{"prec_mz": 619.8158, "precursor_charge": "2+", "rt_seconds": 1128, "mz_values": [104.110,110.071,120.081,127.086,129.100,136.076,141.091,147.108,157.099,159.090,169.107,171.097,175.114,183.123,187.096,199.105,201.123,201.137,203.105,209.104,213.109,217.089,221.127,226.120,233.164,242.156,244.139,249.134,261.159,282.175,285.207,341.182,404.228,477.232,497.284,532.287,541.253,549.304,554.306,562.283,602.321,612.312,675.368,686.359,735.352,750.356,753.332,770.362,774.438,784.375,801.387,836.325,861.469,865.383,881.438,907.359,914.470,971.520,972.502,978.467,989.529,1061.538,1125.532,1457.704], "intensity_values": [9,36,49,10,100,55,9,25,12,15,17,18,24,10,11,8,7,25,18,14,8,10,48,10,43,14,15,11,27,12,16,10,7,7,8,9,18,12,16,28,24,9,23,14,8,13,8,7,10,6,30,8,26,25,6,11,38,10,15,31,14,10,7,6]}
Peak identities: 404.228 y3 +TQR; 532.287 y4 +Q; 750.356 y6 +M[Oxidation]A; 865.383 y7 +D; 978.467 y8 +L; 1125.532 y9 +F; 261.159 b2 +IF; 686.359 y6-CH4SO; 801.387 y7-CH4SO; 914.470 y8-CH4SO; 1061.538 y9-CH4SO; 233.164 a2; 120.081 imm F
Proposed peptides:
  IFLDM[Oxidation]AQTQR - 0.99
Modifications: oxidation on M5 | Share of listed intensity explained: 26% | Backbone bonds with an ion: 6 of 9 | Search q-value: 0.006 | Residues whose order the peaks leave open: M5-A6, T8-R10

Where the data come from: Digestion was done with trypsin.